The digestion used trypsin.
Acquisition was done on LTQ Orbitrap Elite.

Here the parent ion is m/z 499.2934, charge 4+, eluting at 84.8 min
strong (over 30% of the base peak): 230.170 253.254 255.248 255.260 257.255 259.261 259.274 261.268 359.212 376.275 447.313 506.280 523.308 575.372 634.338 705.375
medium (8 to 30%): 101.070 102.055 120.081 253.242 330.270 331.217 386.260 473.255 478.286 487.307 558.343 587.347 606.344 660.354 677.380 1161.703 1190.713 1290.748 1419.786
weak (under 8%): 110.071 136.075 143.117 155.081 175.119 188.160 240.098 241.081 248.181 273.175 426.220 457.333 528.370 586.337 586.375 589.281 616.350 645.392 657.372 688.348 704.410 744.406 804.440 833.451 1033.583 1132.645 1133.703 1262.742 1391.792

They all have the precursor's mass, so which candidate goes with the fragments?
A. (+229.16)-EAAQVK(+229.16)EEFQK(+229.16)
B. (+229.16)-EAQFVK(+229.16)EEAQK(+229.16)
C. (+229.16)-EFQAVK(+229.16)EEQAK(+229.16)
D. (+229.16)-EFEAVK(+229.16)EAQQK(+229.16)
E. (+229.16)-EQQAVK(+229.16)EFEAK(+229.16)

Select C ((+229.16)-EFQAVK(+229.16)EEQAK(+229.16)).

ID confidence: secure
Fragment annotation: 101.070 imm. Q; 102.055 imm. E; 120.081 imm. F; 230.170 tag ion; 331.217 a1; 359.212 b1; 376.275 y1; 447.313 y2; 457.333 int(VK(+229.16)); 478.286 a2; 487.307 int(K(+229.16)E); 506.280 b2; 528.370 int(AVK(+229.16)); 558.343 y3-NH3; 575.372 y3; 586.375 int(VK(+229.16)E); 587.347 y6-NH3(2+); 606.344 a3; 616.350 int(K(+229.16)EE); 634.338 b3; 645.392 y7(2+); 677.380 a4; 688.348 b4-NH3; 704.410 y4; 705.375 b4; 744.406 int(K(+229.16)EEQ); 804.440 b5; 833.451 y5; 1133.703 a6; 1161.703 b6; 1190.713 y6; 1262.742 a7; 1290.748 b7; 1391.792 a8; 1419.786 b8